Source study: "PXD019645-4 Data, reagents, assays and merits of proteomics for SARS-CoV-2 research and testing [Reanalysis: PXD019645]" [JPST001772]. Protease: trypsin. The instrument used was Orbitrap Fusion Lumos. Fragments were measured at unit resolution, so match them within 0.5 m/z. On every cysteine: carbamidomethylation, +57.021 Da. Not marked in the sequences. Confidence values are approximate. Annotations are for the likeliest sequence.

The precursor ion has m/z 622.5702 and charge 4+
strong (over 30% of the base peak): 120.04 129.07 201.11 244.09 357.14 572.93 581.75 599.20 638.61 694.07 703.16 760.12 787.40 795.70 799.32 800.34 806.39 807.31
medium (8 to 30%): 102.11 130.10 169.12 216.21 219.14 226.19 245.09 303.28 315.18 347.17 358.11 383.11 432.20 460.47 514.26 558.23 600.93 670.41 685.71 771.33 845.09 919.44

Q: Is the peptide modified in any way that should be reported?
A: None to report.

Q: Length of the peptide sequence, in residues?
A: 22 amino acid residues.

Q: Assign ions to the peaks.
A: 303.28 [y2]; 432.20 [y3]; 806.39 [y7]; 919.44 [y8]; 460.47 [y8 2+]; 581.75 [y10 2+]; 638.61 [y11 2+]; 703.16 [y12 2+]; 760.12 [y13 2+]; 795.70 [y14 2+]; 845.09 [y15 2+]; 357.14 [b3]; 244.09 [b4 2+]; 599.20 [b5]; 670.41 [b6]; 799.32 [b7]; 129.07 [y1-H2O]; 771.33 [a7]; 807.31 [y7 isotope]

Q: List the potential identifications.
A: LKDEIAEVANEIENLGSTEERK
Probability correct: 99%
Lower-ranked matches: none